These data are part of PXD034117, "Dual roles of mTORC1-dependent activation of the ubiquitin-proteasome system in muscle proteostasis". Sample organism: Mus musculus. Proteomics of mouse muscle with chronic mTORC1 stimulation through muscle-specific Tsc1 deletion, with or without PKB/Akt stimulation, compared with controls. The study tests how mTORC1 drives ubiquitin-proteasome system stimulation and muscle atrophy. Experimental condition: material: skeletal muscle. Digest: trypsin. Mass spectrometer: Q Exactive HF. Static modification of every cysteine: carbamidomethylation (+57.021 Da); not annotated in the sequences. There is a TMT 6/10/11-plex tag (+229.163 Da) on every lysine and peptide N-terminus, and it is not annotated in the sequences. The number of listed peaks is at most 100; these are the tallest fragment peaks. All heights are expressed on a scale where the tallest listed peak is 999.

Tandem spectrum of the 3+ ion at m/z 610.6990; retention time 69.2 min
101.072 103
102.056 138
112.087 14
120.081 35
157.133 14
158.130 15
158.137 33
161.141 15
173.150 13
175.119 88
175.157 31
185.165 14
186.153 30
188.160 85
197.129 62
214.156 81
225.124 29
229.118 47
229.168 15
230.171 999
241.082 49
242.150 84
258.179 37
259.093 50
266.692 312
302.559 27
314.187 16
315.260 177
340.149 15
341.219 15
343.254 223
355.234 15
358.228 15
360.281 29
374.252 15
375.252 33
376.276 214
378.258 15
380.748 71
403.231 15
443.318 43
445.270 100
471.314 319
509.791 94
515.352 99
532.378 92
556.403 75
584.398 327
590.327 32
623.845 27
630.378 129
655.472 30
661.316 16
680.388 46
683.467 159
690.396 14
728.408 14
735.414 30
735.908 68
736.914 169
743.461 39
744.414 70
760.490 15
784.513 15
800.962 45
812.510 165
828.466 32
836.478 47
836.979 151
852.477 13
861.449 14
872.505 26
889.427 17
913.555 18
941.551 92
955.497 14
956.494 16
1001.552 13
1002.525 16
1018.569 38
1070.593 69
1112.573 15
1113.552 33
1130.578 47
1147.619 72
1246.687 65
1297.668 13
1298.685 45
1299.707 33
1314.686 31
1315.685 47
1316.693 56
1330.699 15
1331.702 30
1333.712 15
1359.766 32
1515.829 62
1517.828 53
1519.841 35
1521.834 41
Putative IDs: {"LIQDLEDLEKR": "toss-up, 60%", "LQIDLEDLEKR": "long shot, 35%"}
Fragment annotation, taking the likeliest candidate: 101.072 [Q immonium], 102.056 [E immonium], 112.087 [R-NH3 immonium], 175.119 [y1], 230.171 [intact tag], 258.179 [y2-NH3^2], 266.692 [y2^2], 315.260 [a1], 343.254 [b1], 445.270 [y5^2], 509.791 [y6^2], 515.352 [y2-NH3], 532.378 [y2], 556.403 [a3], 584.398 [b3], 623.845 [y8^2], 735.414 [y10-H2O^2], 735.908 [y10-NH3^2], 744.414 [y10^2], 784.513 [a5], 812.510 [b5], 872.505 [y5-NH3], 913.555 [a6], 941.551 [b6], 1001.552 [y6-NH3], 1018.569 [y6], 1246.687 [y8]